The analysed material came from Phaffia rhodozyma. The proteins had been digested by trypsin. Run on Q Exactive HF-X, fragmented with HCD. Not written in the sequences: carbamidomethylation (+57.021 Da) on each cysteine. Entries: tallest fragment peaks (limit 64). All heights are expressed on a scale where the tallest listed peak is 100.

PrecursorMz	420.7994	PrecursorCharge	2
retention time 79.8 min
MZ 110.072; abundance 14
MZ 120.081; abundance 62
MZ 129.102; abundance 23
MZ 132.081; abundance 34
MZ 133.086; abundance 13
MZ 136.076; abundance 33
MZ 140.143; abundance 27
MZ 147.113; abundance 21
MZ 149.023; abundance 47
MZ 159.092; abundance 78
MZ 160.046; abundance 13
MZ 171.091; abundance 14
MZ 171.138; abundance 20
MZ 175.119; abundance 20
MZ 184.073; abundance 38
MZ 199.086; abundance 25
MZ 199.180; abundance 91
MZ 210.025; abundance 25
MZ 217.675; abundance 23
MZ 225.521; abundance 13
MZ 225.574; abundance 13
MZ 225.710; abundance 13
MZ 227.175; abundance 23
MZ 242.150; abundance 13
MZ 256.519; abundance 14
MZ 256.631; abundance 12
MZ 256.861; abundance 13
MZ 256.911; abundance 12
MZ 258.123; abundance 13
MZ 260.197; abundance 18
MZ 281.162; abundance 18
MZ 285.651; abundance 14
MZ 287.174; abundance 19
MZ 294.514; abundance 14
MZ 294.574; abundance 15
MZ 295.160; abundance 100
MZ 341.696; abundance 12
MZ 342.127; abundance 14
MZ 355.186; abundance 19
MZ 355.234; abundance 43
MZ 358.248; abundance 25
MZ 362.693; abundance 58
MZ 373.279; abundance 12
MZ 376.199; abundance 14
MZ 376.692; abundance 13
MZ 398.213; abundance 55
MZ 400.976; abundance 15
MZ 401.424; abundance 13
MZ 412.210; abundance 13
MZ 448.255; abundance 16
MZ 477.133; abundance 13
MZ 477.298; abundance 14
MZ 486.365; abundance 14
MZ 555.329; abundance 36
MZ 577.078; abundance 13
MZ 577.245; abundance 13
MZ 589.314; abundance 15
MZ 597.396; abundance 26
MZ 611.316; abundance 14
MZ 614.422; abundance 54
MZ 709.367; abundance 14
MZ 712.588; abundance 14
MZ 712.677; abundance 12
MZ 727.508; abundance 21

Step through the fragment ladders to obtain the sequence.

Since the precursor at m/z 420.7994 has charge 2+, its neutral mass is 839.584 Da.

y series, read from the C-terminus, beginning at water plus a proton (19.018):
y1 147.113: +128.095 = K
y2 260.197: +113.084 = L/I
y3 373.279: +113.082 = L/I
y4 486.365: +113.086 = L/I
y5 614.422: +128.057 = Q
y6 727.508: +113.086 = L/I
What remains between the final y ion and the whole peptide (MH+)? 113.08 = L/I

b ladder (N-terminus first), start = proton (1.007):
b2 227.175: +226.168 = tentatively L/I + L/I
b3 355.234: +128.059 = Q

So the match is LIQLLIK, and its mass works out to 839.584 Da. The steps do not tell L from I, so the letters chosen there are not shown by the ladders.

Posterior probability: 0.99
Interpreted peaks:
m/z 129.102: y1-H2O
m/z 147.113: y1
m/z 199.180: a2
m/z 227.175: b2
m/z 260.197: y2
m/z 355.234: b3
m/z 373.279: y3
m/z 486.365: y4
m/z 597.396: y5-NH3
m/z 614.422: y5
m/z 727.508: y6